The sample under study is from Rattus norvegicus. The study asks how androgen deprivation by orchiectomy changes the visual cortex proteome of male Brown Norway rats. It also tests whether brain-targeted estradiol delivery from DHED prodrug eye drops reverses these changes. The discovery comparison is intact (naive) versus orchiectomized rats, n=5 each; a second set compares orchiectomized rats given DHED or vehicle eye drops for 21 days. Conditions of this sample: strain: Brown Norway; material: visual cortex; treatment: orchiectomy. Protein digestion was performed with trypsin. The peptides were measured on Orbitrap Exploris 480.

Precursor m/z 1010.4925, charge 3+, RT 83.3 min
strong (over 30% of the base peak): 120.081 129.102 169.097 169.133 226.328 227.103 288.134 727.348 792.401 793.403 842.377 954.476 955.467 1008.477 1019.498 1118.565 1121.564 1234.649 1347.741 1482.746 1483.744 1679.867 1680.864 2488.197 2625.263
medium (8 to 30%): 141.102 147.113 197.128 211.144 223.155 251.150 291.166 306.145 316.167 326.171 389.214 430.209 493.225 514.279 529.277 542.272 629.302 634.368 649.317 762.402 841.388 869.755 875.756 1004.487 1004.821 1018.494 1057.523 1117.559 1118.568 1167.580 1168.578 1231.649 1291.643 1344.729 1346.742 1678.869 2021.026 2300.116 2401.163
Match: GTFVHSTWTC[Carbamidomethyl]PMEVLRDHLLGVSDSGK (high)
Modifications: carbamidomethylation on C10
Precursor mass error: +0.7 ppm
Explained intensity: 28%
Cleavages seen: 11 of 26
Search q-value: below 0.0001
Source protein: Guanine deaminase (Gda, Q9WTT6)
Residues: 15-41
Protein's organism: Rattus norvegicus
Order not fixed by the main ion series: G1-F3, T9-L19, G21-V22, S23-D24, S25-G26
Explained peaks:
  120.08 Imm-F
  129.10 y1-H2O
  147.11 y1
  288.13 b3-H2O
  291.17 y3
  306.15 b3
  493.23 y5
  514.28 a5
  542.27 b5
  629.30 b6
  649.32 y7
  762.40 y8
  1004.49 precursor-H2O(3+)
  1004.82 precursor-NH3(3+)
  1057.52 y19(2+)
  2300.12 y20
  2401.16 y21
  2488.20 y22
  2625.26 y23